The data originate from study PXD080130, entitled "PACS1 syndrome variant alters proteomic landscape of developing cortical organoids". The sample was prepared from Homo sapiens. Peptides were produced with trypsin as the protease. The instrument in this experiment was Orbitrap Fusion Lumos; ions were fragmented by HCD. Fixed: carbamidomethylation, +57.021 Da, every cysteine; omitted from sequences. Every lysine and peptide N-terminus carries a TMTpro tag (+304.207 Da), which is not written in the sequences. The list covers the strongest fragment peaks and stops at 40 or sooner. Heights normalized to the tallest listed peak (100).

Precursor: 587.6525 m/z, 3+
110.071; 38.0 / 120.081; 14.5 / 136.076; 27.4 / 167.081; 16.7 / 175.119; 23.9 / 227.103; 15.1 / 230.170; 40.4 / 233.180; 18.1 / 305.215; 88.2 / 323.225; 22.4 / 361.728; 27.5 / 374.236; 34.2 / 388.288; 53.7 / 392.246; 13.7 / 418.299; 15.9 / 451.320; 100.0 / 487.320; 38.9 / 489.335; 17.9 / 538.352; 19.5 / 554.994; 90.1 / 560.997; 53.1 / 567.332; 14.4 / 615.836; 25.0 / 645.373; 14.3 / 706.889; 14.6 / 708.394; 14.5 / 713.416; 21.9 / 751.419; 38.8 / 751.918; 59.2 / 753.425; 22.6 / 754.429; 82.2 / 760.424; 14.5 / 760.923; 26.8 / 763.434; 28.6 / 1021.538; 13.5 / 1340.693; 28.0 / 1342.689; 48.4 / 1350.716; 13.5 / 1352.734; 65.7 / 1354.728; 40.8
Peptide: S[+79.9663]LPELDRDK
Posterior probability: 99%
Elemental formula: C61[13C]14H128N15[15N]4O26P
Calculated mass: 1759.9367 Da
Error: -0.6 ppm
Backbone bonds with an ion: 3 of 8
Protein match: Band 4.1-like protein 1 (EPB41L1, Q9H4G0)
Neutral mass: 1759.936 Da
Fragment matches:
| m/z | ion |
|---|---|
| 451.320 | y1 |
| 554.994 | parent-H3PO4 3+ |
| 305.215 | whole tag |
| 487.320 | b2-H3PO4 |
| 361.728 | y3 2+ |
| 713.416 | b4-H3PO4 |
| 645.373 | y8 2+ |